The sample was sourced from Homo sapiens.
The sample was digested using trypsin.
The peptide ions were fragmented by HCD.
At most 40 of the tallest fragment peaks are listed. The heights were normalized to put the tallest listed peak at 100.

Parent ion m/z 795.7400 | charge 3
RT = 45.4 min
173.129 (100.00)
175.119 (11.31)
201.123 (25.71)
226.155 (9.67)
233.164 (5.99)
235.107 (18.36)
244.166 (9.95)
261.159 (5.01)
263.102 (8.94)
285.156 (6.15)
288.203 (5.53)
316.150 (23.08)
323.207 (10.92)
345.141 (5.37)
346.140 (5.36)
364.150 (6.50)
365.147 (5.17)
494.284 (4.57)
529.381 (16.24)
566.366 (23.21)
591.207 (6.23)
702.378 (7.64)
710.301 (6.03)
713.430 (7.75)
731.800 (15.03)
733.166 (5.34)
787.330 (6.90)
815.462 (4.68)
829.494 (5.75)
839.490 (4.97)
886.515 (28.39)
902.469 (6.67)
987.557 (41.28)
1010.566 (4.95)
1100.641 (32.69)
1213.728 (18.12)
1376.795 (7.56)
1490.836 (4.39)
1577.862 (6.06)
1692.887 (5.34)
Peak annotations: y1 +R = 175.119, y2 +L = 288.203, y4 +KL = 529.381, y7 +GQD = 829.494, y8 +G = 886.515, y9 +T = 987.557, y9++ = 494.284, y10 +L = 1100.641, y11 +L = 1213.728, y12 +Y = 1376.795, y13 +N = 1490.836, y14 +S = 1577.862, y15 +D = 1692.887, b2 +TV = 201.123, b3 +D = 316.150, y16-NH3++ = 902.469, a2 = 173.129, int(DF-CO) = 235.107, int(DF) = 263.102, int(TQD) = 345.141, int(DFT-H2O) = 346.140, int(DFT) = 364.150, int(SNY) = 365.147
Ranked matches:
1) TVDFTQDSNYLLTGGQDKLLR via the M+1 peak: fairly confident, 85%
2) another sequence or form: doubtful, 15%
Modified residues: none
Chemical formula: C104H166N28O36
Calculated mass: 2383.2020 Da
Share of listed intensity explained: 74%
From protein: Serine-threonine kinase receptor-associated protein (STRAP, Q9Y3F4)
Residues: 105-125
Observed mass: 2384.198 Da (M+1 peak)
Order not shown by the fragments: T1-V2, F4-Q6, G15-D17, K18-L19